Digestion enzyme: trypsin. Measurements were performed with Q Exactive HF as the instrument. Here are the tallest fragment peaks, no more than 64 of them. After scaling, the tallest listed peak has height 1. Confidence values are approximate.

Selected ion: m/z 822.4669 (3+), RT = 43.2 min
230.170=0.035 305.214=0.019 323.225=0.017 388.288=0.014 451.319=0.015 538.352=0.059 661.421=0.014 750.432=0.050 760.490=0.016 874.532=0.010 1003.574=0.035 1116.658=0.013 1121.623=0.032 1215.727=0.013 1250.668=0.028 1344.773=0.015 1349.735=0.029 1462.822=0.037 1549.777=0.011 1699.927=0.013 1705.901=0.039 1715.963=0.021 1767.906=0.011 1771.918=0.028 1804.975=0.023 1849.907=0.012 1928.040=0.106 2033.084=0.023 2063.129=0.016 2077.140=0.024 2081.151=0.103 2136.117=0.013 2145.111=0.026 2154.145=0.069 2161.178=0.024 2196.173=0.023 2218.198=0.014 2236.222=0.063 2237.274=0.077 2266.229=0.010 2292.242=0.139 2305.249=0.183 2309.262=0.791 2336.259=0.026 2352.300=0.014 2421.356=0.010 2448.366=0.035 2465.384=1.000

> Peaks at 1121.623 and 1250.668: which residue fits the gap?
The two peaks differ by 129.045; this matches glutamate (E), residue mass 129.043.

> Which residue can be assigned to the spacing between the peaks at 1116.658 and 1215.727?
Between the peaks lies a gap of 99.069, matching valine (V), for which the residue mass is 99.068.

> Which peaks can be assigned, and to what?
intact tag: 305.214
y1: 451.319
y2: 538.352
b3: 661.421
y4: 750.432
b4: 760.490
b5: 874.532
b6: 1003.574
b7: 1116.658
y7: 1121.623
b8: 1215.727
y8: 1250.668
b9: 1344.773
y9: 1349.735
y10: 1462.822
y12: 1705.901
b12: 1715.963
y13: 1804.975
b14: 1928.040
y14: 2237.274
y15: 2352.300
prec: 2465.384

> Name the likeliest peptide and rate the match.
IDK(+304.21)VNEIVETNRPDSK(+304.21) [99%]

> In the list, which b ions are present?
b3, b4, b5, b6, b7, b8, b9, b12 and b14.

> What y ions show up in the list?
y1, y2, y4, y7, y8, y9, y10, y12, y13, y14 and y15.